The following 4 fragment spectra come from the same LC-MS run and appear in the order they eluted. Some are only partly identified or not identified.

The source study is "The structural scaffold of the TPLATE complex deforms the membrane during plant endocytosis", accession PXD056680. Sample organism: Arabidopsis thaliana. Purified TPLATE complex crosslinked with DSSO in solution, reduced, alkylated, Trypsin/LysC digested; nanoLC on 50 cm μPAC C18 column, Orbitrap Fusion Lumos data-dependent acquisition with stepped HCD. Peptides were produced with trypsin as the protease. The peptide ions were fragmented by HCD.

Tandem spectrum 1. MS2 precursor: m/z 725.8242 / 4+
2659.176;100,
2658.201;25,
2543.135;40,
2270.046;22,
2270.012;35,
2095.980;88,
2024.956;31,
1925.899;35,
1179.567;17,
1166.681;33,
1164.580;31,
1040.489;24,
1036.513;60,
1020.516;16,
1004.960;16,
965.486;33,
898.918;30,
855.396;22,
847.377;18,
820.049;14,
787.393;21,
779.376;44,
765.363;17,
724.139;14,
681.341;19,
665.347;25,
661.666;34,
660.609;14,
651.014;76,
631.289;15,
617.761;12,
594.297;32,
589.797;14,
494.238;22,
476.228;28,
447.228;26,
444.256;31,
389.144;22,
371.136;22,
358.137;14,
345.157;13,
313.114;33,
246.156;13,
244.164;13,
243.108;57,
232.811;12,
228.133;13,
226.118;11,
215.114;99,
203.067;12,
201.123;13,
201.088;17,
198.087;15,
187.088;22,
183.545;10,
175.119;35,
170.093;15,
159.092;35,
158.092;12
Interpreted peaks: a(2)+ (158.092), imm W (159.092), y(1)+ (175.119), a(3)+ (215.114), b(3)+ (243.108), y(2)+ (246.156), b(4)-NH3+ (313.114), y(8)++ (476.228), y(10)++ (589.797), y(15)++ (855.396), y(18)+ (2095.980), y(23)+ (2658.201)
Proposed peptides:
1. NAGSDLSC[Carbamidomethyl]LSWETEATNLDEFQSVAR: 90%
Calculated monoisotopic mass: 2899.2930 Da | Mass error: -8.7 ppm | Cleavages seen: 7 of 25 | Order not shown by the fragments: N1-G3, S4-C8, L9-W11, E12-T16, N17-L18, D19-V24

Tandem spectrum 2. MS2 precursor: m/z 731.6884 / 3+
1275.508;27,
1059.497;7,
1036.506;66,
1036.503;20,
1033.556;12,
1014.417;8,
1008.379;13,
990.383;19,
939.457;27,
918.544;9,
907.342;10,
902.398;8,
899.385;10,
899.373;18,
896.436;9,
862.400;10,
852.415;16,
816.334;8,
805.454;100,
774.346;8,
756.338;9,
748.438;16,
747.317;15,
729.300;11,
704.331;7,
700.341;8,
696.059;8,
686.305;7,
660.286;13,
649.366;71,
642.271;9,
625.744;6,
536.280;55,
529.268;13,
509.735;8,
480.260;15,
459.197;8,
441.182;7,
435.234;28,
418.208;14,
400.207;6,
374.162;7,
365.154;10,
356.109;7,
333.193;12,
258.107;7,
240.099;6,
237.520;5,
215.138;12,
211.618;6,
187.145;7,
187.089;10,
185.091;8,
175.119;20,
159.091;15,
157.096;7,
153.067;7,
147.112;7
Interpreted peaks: int(GV) (157.096), y(1)+ (175.119), a(2)+ (187.145), b(2)+ (215.138), int(QE-H2O) (240.099), int(QE) (258.107), y(3)-NH3+ (418.208), y(3)+ (435.234), y(4)+ (536.280), y(5)+ (649.366), y(6)+ (748.438), b(7)-H2O+ (756.338), b(7)+ (774.346), y(7)+ (805.454), b(8)+ (902.398), y(8)+ (918.544), b(9)-NH3+ (1014.417), y(9)+ (1033.556), b(11)+ (1275.508)
Proposed peptides:
1. LTANDC[Carbamidomethyl]VQEEDIGVITPYR: 99%
Calculated monoisotopic mass: 2192.0419 Da | Mass error: +0.6 ppm | Cleavages seen: 11 of 18 | Order not shown by the fragments: L1-T2, A3-V7, P17-Y18

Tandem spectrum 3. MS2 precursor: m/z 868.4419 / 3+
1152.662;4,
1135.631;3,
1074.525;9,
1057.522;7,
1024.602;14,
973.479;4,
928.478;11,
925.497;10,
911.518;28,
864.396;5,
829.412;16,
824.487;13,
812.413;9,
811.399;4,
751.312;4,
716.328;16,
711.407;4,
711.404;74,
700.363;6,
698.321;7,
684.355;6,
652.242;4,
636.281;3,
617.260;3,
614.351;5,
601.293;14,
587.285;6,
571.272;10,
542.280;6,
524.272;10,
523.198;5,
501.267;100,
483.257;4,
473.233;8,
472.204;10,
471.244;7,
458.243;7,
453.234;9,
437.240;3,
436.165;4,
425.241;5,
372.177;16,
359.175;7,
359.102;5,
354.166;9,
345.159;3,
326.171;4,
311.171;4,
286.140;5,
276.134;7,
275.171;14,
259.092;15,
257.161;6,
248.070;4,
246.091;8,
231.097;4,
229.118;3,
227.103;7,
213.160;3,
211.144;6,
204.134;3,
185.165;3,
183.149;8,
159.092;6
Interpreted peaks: y(2)+ (204.134), y(5)+ (473.233), y(10)++ (501.267)
Proposed peptides:
1. GTFLNLNLQASVSQELSQISGPDGK: 40%

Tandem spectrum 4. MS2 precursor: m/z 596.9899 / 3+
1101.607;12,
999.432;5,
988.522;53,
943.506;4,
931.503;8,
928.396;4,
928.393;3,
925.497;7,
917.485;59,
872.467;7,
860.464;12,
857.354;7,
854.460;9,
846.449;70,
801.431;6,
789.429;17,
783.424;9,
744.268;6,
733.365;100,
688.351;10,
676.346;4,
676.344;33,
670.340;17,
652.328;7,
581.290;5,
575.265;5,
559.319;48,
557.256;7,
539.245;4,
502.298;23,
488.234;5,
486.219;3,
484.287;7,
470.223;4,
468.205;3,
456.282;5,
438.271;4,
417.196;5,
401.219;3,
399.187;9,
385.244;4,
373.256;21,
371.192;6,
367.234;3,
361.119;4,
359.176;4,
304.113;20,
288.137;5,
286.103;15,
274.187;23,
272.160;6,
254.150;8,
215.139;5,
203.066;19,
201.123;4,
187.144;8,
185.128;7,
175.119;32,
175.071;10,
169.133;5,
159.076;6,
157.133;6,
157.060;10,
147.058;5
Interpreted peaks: y(1)+ (175.119), int(ALTV) (385.244), y(9)-H2O++ (484.287), y(6)-H2O+ (670.340), y(6)+ (688.351), b(7)+ (733.365), y(7)-H2O+ (783.424), y(7)+ (801.431), y(8)-H2O+ (854.460), y(8)+ (872.467), b(9)+ (917.485), b(10)+ (988.522), b(11)+ (1101.607)
Proposed peptides:
1. AEEAGFKAIALTVDTPR: 25%